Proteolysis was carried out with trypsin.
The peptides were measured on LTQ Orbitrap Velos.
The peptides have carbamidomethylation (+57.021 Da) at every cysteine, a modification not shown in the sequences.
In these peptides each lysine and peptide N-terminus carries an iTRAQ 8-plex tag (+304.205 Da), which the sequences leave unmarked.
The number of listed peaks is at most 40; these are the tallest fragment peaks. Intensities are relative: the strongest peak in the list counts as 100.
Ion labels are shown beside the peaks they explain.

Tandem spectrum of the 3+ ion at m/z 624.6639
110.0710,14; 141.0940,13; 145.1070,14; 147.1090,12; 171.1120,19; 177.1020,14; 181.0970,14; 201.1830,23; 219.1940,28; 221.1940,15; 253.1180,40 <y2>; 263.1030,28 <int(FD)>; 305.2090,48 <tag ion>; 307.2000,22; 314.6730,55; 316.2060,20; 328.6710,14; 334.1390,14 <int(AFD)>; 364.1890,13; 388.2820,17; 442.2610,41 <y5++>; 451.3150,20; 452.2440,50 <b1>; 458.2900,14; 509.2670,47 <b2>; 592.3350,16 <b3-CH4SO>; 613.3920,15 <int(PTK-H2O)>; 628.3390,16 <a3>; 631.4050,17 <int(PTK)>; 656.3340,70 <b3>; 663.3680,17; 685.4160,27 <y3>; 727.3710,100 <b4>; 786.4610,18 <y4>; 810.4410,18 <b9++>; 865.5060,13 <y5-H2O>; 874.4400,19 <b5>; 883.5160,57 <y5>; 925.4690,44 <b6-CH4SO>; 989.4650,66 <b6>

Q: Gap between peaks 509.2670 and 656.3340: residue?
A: They sit 147.0670 apart, and that matches phenylalanine (F) (residue mass 147.0684).

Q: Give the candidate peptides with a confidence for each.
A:
  M(ox)GFAFDPTKFS (0.99)

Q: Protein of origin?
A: Uncharacterized protein (PTTT1_LOCUS31818, A0A8J9X6J2), residues 517 to 527.

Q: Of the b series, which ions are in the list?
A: b1, b2, b3, b4, b5, b6 and b9.

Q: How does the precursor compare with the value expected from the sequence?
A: The computed m/z is 624.6656; the error is therefore -2.7 ppm.

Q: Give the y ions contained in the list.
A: y2, y3, y4 and y5.